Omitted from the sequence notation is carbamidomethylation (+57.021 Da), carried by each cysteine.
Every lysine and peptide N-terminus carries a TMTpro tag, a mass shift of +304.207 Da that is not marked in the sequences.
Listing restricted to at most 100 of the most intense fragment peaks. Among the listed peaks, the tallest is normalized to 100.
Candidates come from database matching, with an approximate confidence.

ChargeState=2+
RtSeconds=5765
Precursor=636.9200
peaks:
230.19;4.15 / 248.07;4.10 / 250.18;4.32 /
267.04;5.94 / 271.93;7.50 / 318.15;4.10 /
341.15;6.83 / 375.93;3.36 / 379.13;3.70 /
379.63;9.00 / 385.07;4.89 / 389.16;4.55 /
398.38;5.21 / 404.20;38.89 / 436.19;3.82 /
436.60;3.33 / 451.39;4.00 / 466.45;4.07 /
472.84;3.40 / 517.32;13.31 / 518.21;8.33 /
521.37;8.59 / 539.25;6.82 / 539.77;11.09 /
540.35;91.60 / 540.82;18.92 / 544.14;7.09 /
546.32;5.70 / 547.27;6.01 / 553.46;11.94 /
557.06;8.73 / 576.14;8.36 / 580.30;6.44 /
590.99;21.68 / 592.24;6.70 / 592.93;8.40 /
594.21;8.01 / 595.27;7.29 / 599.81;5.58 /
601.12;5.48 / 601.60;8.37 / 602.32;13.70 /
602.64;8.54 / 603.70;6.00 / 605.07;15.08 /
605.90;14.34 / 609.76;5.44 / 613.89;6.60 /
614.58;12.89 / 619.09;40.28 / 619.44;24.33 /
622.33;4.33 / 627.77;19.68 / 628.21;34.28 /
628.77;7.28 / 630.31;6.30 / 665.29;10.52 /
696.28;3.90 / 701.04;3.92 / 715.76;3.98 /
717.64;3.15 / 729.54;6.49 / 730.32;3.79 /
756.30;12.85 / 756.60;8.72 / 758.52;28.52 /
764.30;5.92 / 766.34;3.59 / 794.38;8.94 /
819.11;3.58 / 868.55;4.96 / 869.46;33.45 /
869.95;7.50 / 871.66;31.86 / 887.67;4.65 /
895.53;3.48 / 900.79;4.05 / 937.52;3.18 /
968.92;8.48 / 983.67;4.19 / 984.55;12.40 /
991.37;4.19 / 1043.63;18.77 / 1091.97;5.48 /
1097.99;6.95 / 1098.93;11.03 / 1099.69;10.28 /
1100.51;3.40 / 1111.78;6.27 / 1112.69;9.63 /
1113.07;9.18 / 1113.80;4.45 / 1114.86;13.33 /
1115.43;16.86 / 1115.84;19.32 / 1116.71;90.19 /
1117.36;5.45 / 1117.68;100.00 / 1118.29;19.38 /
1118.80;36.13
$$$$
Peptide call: VILQLLNR (prob. 99%)
PTMs: only the fixed ones
Elemental formula: C52[13C]7H106N14[15N]2O14
Monoisotopic mass: 1271.8250 Da
Error: +0.4 ppm
Share of listed intensity explained: 18%
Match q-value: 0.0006
Peaks accounted for: y(6) 756.30; y(7) 869.46; b(1) 404.20; b(2) 517.32; b(3) 630.31; b(4) 758.52; b(5) 871.66; b(6) 984.55; a(3) 602.32; precursor-H2O^2 628.21

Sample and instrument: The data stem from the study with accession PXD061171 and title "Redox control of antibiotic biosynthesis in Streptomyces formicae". Species of origin: Streptomyces formicae. The sample: material: whole-cell biomass; medium: SFM agar; time: 5 days growth. Proteins were proteolysed with trypsin. Acquisition: CID on Orbitrap Eclipse. Fragments were measured at unit resolution, so match them within 0.5 m/z.